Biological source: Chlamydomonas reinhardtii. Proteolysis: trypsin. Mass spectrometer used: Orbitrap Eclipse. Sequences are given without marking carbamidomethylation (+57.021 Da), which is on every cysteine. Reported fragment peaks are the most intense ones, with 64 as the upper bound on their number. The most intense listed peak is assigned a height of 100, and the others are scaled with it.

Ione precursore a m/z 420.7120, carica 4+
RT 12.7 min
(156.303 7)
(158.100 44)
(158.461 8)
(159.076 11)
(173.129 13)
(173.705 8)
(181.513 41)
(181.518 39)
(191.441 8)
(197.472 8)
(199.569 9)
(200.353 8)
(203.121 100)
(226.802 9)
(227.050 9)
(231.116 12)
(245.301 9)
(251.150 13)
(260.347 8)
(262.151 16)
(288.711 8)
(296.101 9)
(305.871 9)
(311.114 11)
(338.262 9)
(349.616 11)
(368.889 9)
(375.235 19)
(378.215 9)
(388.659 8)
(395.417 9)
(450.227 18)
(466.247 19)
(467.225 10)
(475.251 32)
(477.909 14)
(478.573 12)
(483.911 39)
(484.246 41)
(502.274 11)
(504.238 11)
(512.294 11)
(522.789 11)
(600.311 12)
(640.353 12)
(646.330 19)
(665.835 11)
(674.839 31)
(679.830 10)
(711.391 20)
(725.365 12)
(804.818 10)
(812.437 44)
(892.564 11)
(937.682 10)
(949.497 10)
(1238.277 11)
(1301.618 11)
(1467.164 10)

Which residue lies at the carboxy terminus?
Arginine, written R.

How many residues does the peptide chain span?
Number of residues: 15.

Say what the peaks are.
262.151 y2 +SR, 375.235 y3 +I, 512.294 y4 +H, 640.353 y5 +Q, 711.391 y6 +A, 812.437 y7 +T, 949.497 y8 +H, 475.251 y8++, 646.330 y11++ +DNI, 674.839 y12++ +G, 450.227 y12+++, 725.365 y13++ +T, 483.911 y13+++, 231.116 b2 +MV, 466.247 y8-H2O++, 522.789 y9-H2O++, 665.835 y12-H2O++, 203.121 a2, 159.076 internal TG, 251.150 internal IH, 484.246 y13+++ 13C

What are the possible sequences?
MVTGDNIHTAQHISR, 99%

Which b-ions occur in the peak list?
b2.

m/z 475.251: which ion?
m/z 475.251 is assigned as y8++, that is, the last 8 residues (HTAQHISR), charge 2+.

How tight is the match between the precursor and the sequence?
By calculation the m/z is 420.7125, which means an error of -1.2 ppm.

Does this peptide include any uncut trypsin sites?
Missed cleavages: none.